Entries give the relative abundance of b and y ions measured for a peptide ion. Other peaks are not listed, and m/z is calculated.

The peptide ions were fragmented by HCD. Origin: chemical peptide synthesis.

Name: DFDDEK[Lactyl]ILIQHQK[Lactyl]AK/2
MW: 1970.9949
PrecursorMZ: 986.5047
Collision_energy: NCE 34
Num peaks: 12
147.113 31 y1
263.103 23 b2
378.130 28 b3
418.266 27 y3
546.325 23 y4
622.199 21 b5
683.383 43 y5
811.442 49 y6
822.315 44 b6
924.526 71 y7
1037.610 100 y8
1150.694 59 y9

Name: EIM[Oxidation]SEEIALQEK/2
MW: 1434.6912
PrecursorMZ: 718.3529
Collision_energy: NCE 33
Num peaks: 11
147.113 100 y1
243.134 8 b2
276.155 10 y2
404.214 13 y3
517.298 22 y4
588.335 15 y5
701.419 16 y6
830.462 20 y7
959.504 14 y8
1032.492 20 b9
1046.536 24 y9

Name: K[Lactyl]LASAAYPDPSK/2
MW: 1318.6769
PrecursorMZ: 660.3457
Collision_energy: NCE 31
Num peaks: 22
147.113 11 y1
234.145 7 y2
314.207 48 b2
331.198 84 y3
353.674 1 y6²⁺
385.245 51 b3
389.193 1 y7²⁺
446.225 10 y4
468.227 1 y9²⁺
472.277 4 b4
495.251 1 b9²⁺
543.277 80 y5
587.293 1 b11²⁺
614.351 2 b6
706.341 22 y6
777.378 26 y7
848.415 17 y8
935.447 37 y9
989.494 3 b9
1006.484 100 y10
1119.568 17 y11
1173.579 1 b11

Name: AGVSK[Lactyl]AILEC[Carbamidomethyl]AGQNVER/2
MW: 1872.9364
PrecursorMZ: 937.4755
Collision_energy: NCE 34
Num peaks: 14
129.066 6 b2
175.119 81 y1
228.134 26 b3
304.162 28 y2
315.166 21 b4
403.230 26 y3
515.282 41 b5
517.273 34 y4
586.320 62 b6
645.331 15 y5
699.404 28 b7
702.353 100 y6
773.390 73 y7
812.488 6 b8

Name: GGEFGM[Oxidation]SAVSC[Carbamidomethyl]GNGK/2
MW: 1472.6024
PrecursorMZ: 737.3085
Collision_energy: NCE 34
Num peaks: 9
115.050 51 b2
147.113 20 y1
204.134 37 y2
244.093 100 b3
318.177 20 y3
375.199 54 y4
391.161 13 b4
542.232 8 y11²⁺
1083.456 22 y11

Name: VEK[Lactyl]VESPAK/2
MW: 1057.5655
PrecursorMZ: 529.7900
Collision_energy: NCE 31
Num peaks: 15
147.113 50 y1
218.150 23 y2
229.118 44 b2
315.203 35 y3
329.176 4 b5²⁺
402.235 57 y4
415.735 23 y7²⁺
429.234 50 b3
528.303 1 b4
531.277 55 y5
630.346 91 y6
657.345 3 b5
744.377 2 b6
830.462 100 y7
959.504 24 y8

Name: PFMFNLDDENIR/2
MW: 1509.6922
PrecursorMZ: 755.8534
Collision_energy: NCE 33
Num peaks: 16
175.119 31 y1
245.128 100 b2
288.203 8 y2
376.169 29 b3
402.246 10 y3
523.237 6 b4
531.289 33 y4
637.280 3 b5
646.315 34 y5
750.364 4 b6
761.342 48 y6
874.427 34 y7
988.469 66 y8
1135.538 87 y9
1266.578 94 y10
1413.647 32 y11

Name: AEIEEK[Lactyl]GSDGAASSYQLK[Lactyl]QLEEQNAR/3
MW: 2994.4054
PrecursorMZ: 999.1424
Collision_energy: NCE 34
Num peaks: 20
175.119 48 y1
201.087 31 b2
246.156 19 y2
314.171 11 b3
360.199 23 y3
443.214 6 b4
488.258 42 y4
572.256 14 b5
617.300 68 y5
659.294 11 b13²⁺
746.343 87 y6
772.372 21 b6
859.427 83 y7
916.426 7 b8
987.485 100 y8
1159.511 13 b11
1187.601 95 y9
1230.548 10 b12
1300.686 42 y10
1428.744 20 y11

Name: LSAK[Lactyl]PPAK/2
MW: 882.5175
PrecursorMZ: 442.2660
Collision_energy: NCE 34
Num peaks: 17
147.113 5 y1
201.123 6 b2
218.150 3 y2
272.160 4 b3
285.168 1 b5²⁺
306.689 1 y5²⁺
315.203 11 y3
342.208 1 y6²⁺
369.213 1 b7²⁺
385.724 1 y7²⁺
412.255 100 y4
472.277 1 b4
569.329 1 b5
612.372 9 y5
683.409 10 y6
737.419 1 b7
770.441 25 y7

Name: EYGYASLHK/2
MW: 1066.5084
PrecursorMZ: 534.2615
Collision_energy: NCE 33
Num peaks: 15
147.113 23 y1
278.166 2 y5²⁺
284.172 61 y2
293.113 8 b2
350.135 5 b3
359.698 8 y6²⁺
388.208 15 y7²⁺
397.256 13 y3
469.740 8 y8²⁺
484.288 46 y4
555.325 100 y5
718.388 21 y6
775.410 94 y7
921.410 2 b8
938.473 7 y8

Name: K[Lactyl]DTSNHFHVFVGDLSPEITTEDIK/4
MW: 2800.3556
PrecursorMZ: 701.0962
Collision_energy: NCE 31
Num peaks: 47
147.113 22 y1
260.197 45 y2
303.161 3 y5²⁺
316.150 21 b2
353.685 2 y6²⁺
375.224 9 y3
410.227 2 y7²⁺
417.198 6 b3
451.704 1 b7²⁺
462.226 1 b11³⁺
504.230 2 b4
504.266 10 y4
519.576 5 b13³⁺
520.233 24 b8²⁺
523.274 80 y9²⁺
557.271 4 b14³⁺
566.790 2 y10²⁺
569.767 29 b9²⁺
586.281 4 b15³⁺
605.314 19 y5
618.273 1 b5
618.632 1 b16³⁺
623.332 5 y11²⁺
643.302 35 b10²⁺
692.836 20 b11²⁺
706.362 54 y6
709.357 3 y13²⁺
721.347 14 b12²⁺
733.023 1 b19³⁺
755.332 8 b6
778.860 100 b13²⁺
819.446 43 y7
835.402 12 b14²⁺
878.918 27 b15²⁺
902.400 3 b7
927.444 3 b16²⁺
948.488 22 y8
950.489 5 y17²⁺
991.966 7 b17²⁺
1039.459 10 b8
1045.541 57 y9
1132.573 1 y10
1138.528 9 b9
1285.596 7 b10
1384.664 2 b11
1441.686 2 b12
1556.713 2 b13

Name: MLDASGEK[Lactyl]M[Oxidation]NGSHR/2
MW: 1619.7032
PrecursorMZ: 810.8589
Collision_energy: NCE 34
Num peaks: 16
175.119 54 y1
245.132 38 b2
312.178 20 y2
360.159 100 b3
399.210 18 y3
456.231 39 y4
570.274 42 y5
595.765 34 y10²⁺
631.283 18 y11²⁺
688.797 23 y12²⁺
717.310 23 y6
917.426 53 y7
1103.490 58 y9
1190.522 72 y10
1261.559 32 y11
1376.586 45 y12

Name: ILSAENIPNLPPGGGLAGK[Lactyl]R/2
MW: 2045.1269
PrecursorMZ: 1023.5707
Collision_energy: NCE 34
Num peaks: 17
175.119 6 y1
227.175 3 b2
314.207 2 b3
432.257 2 y3
491.277 5 y10²⁺
514.287 3 b5
628.330 9 b6
741.414 9 b7
884.495 7 y9
952.510 2 b9
981.548 54 y10
1094.632 3 y11
1208.675 3 y12
1259.699 2 b12
1305.727 100 y13
1418.811 4 y14
1532.854 3 y15